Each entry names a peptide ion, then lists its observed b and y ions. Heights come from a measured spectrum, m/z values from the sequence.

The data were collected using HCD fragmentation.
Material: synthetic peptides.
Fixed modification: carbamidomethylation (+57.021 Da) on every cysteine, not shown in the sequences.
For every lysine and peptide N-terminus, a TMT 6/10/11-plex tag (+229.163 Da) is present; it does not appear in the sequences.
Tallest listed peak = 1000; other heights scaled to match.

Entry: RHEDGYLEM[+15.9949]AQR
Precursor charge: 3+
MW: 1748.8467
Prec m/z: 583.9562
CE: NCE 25
MZ, RA, Ion
175.12, 102, y1
262.17, 41, b2++
326.69, 61, b3++
384.20, 1000, b4++
412.71, 41, b5++
494.25, 82, b6++
521.25, 61, y4
550.79, 82, b7++
615.31, 163, b8++
650.29, 61, y5
688.83, 61, b9++
724.35, 61, b10++
763.38, 41, y6
788.37, 122, b11++
983.46, 347, y8
1098.49, 41, y9

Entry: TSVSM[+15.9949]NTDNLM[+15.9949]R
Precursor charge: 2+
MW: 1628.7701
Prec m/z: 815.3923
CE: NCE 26
MZ, RA, Ion
175.12, 30, y1
331.22, 40, b1
418.25, 20, b2
517.32, 40, b3
549.28, 130, y4
604.35, 10, b4
751.39, 1000, b5
1081.50, 100, b8
1113.47, 20, y9
1299.57, 20, y11

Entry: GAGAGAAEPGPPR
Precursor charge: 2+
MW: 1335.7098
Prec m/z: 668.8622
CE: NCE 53
MZ, RA, Ion
175.12, 466, y1
272.17, 159, y2
287.19, 443, b1
358.23, 318, b2
369.22, 182, y3
415.25, 375, b3
426.25, 125, y4
486.29, 364, b4
523.30, 955, y5
543.31, 1000, b5
614.35, 943, b6
685.38, 364, b7
814.43, 148, b8
911.48, 23, b9
968.50, 23, b10
979.50, 23, y11

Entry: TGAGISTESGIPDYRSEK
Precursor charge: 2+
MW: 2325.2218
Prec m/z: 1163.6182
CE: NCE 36
MZ, RA, Ion
331.22, 90, b1
376.28, 140, y1
388.24, 60, b2
459.28, 110, b3
516.30, 200, b4
592.35, 70, y3
629.38, 160, b5
690.87, 50, y10++
716.41, 70, b6
817.46, 60, b7
911.51, 1000, y5
946.50, 130, b8
975.98, 60, b17++
998.51, 50, y17++
1033.54, 70, b9
1090.56, 170, b10
1123.59, 250, y7
1203.64, 240, b11
1293.70, 30, y9
1380.73, 100, y10
1415.72, 240, b13
1697.85, 70, y13
1867.96, 40, y15

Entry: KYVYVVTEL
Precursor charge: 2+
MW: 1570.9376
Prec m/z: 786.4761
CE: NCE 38
MZ, RA, Ion
132.10, 20, y1
261.14, 10, y2
362.19, 30, y3
506.82, 1000, b4++
556.35, 910, b5++
587.43, 70, b1
605.88, 360, b6++
656.41, 130, b7++
720.93, 40, b8++
750.49, 60, b2
849.56, 100, b3
1012.62, 180, b4
1111.69, 120, b5
1210.76, 40, b6
1311.81, 10, b7

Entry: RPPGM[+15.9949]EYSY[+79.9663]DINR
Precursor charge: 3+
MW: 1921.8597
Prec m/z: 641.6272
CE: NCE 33
MZ, RA, Ion
175.12, 550, y1
289.16, 290, y2
319.20, 90, b4++
386.27, 260, b1
392.72, 100, b5++
402.25, 1000, y3
424.17, 60, y6++
457.24, 280, b6++
505.70, 90, y7++
517.27, 70, y4
538.77, 180, b7++
582.29, 120, b8++
703.80, 90, b9++
760.30, 90, y5
761.32, 950, b10++
769.31, 50, y12++
817.86, 140, b11++
847.33, 280, y6
874.88, 170, b12++
1010.40, 200, y7
1139.44, 50, y8

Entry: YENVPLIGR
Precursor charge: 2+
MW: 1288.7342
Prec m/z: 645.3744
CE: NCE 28
MZ, RA, Ion
175.12, 490, y1
232.14, 120, y2
345.22, 70, y3
393.23, 260, b1
522.28, 280, b2
555.36, 370, y5
636.32, 350, b3
654.43, 130, y6
735.39, 1000, b4
768.47, 340, y7
897.52, 330, y8
945.52, 450, b6
1058.61, 170, b7
1115.63, 160, b8

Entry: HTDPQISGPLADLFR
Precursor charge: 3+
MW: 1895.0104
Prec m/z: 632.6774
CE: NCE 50
MZ, RA, Ion
175.12, 300, y1
184.12, 80, b1++
234.64, 50, b2++
292.16, 360, b3++
322.19, 50, y2
340.68, 20, b4++
367.23, 340, b1
435.27, 270, y3
468.28, 110, b2
550.30, 40, y4
583.30, 1000, b3
621.34, 80, y5
680.36, 50, b4
734.42, 60, y6
808.42, 50, b5
831.47, 40, y7
888.49, 40, y8
975.53, 60, y9
1088.61, 10, y10

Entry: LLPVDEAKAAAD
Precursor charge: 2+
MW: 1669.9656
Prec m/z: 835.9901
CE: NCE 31
MZ, RA, Ion
343.25, 610, b1
456.34, 1000, b2
553.39, 10, b3
608.32, 40, y10++
652.46, 50, b4
662.92, 200, b8++
664.87, 40, y11++
698.43, 190, b9++
704.41, 50, y5
733.95, 330, b10++
767.49, 240, b5
769.47, 390, b11++
775.45, 80, y6
896.53, 40, b6
904.49, 200, y7
967.57, 20, b7
1019.52, 50, y8
1118.59, 20, y9
1215.64, 520, y10
1328.73, 120, y11

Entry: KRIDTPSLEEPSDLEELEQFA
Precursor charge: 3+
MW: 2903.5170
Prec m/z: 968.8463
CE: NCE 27
MZ, RA, Ion
237.12, 419, y2
365.18, 163, y3
486.32, 325, b4++
494.22, 70, y4
536.85, 70, b5++
607.31, 23, y5
628.89, 46, b7++
685.43, 93, b8++
749.95, 325, b9++
814.47, 1000, b10++
863.00, 46, b11++
906.52, 70, b12++
964.03, 488, b13++
971.64, 139, b4
1020.57, 256, b14++
1085.09, 419, b15++
1149.62, 767, b16++
1206.16, 372, b17++
1270.68, 558, b18++
1277.59, 46, y11
1334.71, 233, b19++

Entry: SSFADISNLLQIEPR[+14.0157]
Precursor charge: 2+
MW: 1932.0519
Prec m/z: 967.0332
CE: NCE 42
MZ, RA, Ion
189.13, 320, y1
286.19, 1000, y2
317.20, 300, b1
404.23, 320, b2
415.23, 30, y3
528.31, 40, y4
551.30, 220, b3
622.34, 170, b4
656.37, 40, y5
737.37, 890, b5
769.46, 40, y6
850.45, 140, b6
882.54, 20, y7
937.48, 110, b7
996.58, 20, y8
1051.53, 230, b8
1083.62, 50, y9
1164.61, 110, b9
1196.70, 80, y10
1277.69, 40, b10
1311.73, 20, y11
1382.76, 20, y12
1405.75, 20, b11
1529.83, 10, y13
1616.86, 10, y14

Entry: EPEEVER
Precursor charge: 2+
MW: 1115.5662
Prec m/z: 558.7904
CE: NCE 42
MZ, RA, Ion
175.12, 1000, y1
304.16, 80, y2
359.21, 770, b1
403.23, 180, y3
532.27, 200, y4
585.31, 310, b3
661.32, 60, y5
714.35, 710, b4
758.37, 900, y6
813.42, 110, b5
942.46, 170, b6

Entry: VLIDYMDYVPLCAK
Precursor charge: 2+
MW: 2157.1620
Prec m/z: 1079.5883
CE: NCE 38
MZ, RA, Ion
329.24, 1000, b1
376.28, 390, y1
442.32, 830, b2
447.31, 260, y2
555.41, 270, b3
607.34, 310, y3
670.43, 680, b4
720.43, 40, y4
817.48, 910, y5
833.50, 150, b5
916.55, 80, y6
964.54, 50, b6
1079.56, 360, b7
1194.64, 30, y8
1242.63, 100, b8
1325.68, 20, y9
1341.70, 60, b9
1488.74, 10, y10